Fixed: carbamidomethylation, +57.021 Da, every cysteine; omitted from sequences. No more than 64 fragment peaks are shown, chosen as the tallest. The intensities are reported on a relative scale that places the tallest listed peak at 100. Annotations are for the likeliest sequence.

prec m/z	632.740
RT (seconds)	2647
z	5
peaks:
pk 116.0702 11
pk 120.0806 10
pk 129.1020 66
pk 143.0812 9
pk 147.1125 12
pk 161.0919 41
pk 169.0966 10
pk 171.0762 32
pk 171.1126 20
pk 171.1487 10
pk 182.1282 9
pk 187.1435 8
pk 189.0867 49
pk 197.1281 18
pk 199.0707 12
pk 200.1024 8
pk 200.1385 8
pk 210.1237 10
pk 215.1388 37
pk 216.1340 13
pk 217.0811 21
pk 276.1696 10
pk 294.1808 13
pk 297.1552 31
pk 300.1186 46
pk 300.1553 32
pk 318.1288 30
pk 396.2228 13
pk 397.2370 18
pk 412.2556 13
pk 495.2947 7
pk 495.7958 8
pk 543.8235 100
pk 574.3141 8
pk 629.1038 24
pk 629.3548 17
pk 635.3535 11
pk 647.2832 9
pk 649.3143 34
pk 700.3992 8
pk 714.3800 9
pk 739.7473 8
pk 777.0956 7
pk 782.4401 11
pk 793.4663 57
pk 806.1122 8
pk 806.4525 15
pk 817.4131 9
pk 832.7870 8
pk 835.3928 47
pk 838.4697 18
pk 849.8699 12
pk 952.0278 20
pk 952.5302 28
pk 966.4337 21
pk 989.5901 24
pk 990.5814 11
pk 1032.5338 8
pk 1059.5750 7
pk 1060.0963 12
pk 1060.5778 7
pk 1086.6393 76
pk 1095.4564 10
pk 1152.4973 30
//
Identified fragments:
| m/z | ion |
|---|---|
| 147.1125 | y1 +K |
| 793.4663 | y7 |
| 397.2370 | y7(2+) |
| 989.5901 | y9 +PV |
| 495.2947 | y9(2+) |
| 1086.6393 | y10 +P |
| 543.8235 | y10(2+) |
| 952.0278 | y18(2+) |
| 739.7473 | y21(3+) +VSK |
| 782.4401 | y22(3+) +Q |
| 806.1122 | y23(3+) +A |
| 838.4697 | y24(3+) +P |
| 189.0867 | b2 +TS |
| 318.1288 | b3 +E |
| 647.2832 | b6 +ITD |
| 129.1020 | y1-18 |
| 200.1385 | y2-18 |
| 171.0762 | b2-18 |
| 300.1186 | b3-18 |
| 161.0919 | a2 |
| 169.0966 | internal-PA |
| 187.1435 | internal-IT-28 |
| 197.1281 | internal-PV |
| 199.0707 | internal-SE-18 |
| 200.1024 | internal-AQ |
| 215.1388 | internal-IT |
| 216.1340 | internal-SK |
| 217.0811 | internal-SE |
| 276.1696 | internal-FK |
| 294.1808 | internal-PPV |
| 297.1552 | internal-PAQ |
| 396.2228 | internal-PAQV |
| 412.2556 | internal-VSKP |
| 120.0806 | imm(F) |
| 495.7958 | y9(2+) 13C |
| 806.4525 | y23(3+) 13C |
| 952.5302 | y18(2+) 13C |
Potential peptides:
#1 TSEITDPAQVSKPTQGSAFKPPVPPRPQAK | 90%
Mods: none
Chemical formula: C140H227N39O44
Matched intensity: 69%
Bonds covered: 11 of 29
Protein's organism: Homo sapiens

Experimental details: Species of origin: Homo sapiens. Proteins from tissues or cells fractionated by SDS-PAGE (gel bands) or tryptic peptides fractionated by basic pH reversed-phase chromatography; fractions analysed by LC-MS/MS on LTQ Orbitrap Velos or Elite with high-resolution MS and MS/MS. Recorded for this sample: clinical group: histologically normal; time: adult; material: retina; extract: basic reversed-phase peptide fractionation; method: basic reversed-phase fractionation, LTQ Orbitrap Elite; fraction: 08. The protease used was trypsin. Fragmentation was carried out by HCD.